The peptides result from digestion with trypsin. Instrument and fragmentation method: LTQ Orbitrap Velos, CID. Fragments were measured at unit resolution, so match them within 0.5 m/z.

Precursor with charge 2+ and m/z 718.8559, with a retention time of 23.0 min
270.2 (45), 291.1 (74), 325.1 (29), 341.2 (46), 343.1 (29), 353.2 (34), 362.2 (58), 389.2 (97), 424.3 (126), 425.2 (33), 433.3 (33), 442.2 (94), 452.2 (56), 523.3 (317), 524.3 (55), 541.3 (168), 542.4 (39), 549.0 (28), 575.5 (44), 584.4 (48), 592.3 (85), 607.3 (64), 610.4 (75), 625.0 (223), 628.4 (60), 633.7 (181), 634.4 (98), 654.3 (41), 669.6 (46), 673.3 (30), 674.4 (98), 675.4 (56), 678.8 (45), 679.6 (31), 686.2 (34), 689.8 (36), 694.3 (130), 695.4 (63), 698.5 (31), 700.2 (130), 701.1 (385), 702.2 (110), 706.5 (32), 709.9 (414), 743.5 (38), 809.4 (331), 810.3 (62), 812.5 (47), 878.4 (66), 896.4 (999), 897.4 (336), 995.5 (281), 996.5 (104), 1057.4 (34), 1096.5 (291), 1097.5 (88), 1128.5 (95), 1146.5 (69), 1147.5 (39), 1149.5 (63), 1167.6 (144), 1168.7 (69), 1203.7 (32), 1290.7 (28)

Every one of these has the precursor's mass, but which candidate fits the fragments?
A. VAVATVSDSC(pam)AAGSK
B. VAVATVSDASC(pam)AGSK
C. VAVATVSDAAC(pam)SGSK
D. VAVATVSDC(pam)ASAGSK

Option A: VAVATVSDSC(pam)AAGSK. A count of matched b and y ions gives 23 for A, 21 for B, 20 for C and 21 for D.

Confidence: confident, 99%
Annotated peaks: 270.2 b3, 291.1 y3, 341.2 b4, 362.2 y4, 424.3 b5-H2O, 425.2 b5-H2O M+1, 433.3 y5, 442.2 b5, 523.3 b6-H2O, 541.3 b6, 542.4 b6 M+1, 584.4 y12²⁺, 607.3 y6, 610.4 b7-H2O, 625.0 y13-H2O²⁺, 628.4 b7, 633.7 y13²⁺, 694.3 y7, 695.4 y7 M+1, 709.9 prec-H2O²⁺, 743.5 b8, 809.4 y8, 810.3 y8 M+1, 812.5 b9-H2O, 878.4 y9-H2O, 896.4 y9, 897.4 y9 M+1, 995.5 y10, 996.5 y10 M+1, 1057.4 b11-H2O, 1096.5 y11, 1097.5 y11 M+1, 1128.5 b12-H2O, 1146.5 b12, 1147.5 b12 M+1, 1149.5 y12-H2O, 1167.6 y12, 1168.7 y12 M+1, 1203.7 b13, 1290.7 b14